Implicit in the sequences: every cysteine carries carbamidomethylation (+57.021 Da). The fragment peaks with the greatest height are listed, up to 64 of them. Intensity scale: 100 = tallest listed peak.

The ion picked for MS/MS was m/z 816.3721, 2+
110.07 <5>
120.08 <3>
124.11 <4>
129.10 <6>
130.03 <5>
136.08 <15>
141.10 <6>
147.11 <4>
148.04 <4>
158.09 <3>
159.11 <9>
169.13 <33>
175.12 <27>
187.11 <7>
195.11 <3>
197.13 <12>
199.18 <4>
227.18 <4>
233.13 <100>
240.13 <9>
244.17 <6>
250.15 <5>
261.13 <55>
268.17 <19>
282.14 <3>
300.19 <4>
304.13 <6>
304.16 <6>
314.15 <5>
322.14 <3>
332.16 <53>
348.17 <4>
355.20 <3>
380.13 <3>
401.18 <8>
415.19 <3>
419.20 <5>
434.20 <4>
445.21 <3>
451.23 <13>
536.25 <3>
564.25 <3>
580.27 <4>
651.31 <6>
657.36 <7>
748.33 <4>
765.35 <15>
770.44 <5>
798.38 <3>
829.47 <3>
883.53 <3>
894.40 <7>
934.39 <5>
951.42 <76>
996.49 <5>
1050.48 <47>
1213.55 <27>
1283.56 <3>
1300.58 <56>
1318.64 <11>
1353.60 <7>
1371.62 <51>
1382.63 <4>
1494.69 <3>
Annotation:
mz,ion
120.08,imm(F)
136.08,imm(Y)
158.09,y1-NH3
175.12,y1
197.13,b2-CH4SO
233.13,a2
261.13,b2
268.17,b3-CH4SO
304.13,internal-ASY-H2O
304.16,y2
314.15,b3-H2O
322.14,internal-ASY
332.16,b3
355.20,b4-CH4SO
401.18,b4-H2O
419.20,b4
434.20,y3-NH3
451.23,y3
564.25,b5-H2O
580.27,y4
651.31,y5
748.33,y6-NH3
765.35,y6
894.40,y7
934.39,y8-NH3
951.42,y8
1050.48,y9
1213.55,y10
1283.56,y11-NH3
1300.58,y11
1353.60,y12-H2O
1371.62,y12
ID: M(ox)IASYVGENAEFER
Confidence: 0.99
Chemical formula: C70H106N18O25S
Theoretical neutral mass: 1630.7297 Da
Error: -0.0 ppm
Intensity explained: 78%
Bonds covered: 12 of 13
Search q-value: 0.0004
Protein match: Succinyl-CoA:3-ketoacid-coenzyme A transferase (LOC118262056, A0A2H1V2Q3)
Residues: 112-125

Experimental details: Species in the dataset: Spodoptera frugiperda and Trichoplusia ni. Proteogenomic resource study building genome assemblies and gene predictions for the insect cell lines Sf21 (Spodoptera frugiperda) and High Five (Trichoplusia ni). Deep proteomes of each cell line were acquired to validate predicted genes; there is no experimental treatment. Sample conditions: strain: Sf21; material: cells; extract: tryptic peptides, high pH reversed-phase prefractionated; method: MaxQuant Andromeda peak list, HCD FTMS. Enzymatic digestion was performed using trypsin. Processing: isotope clusters collapsed and converted to charge 1; other peaks left as measured.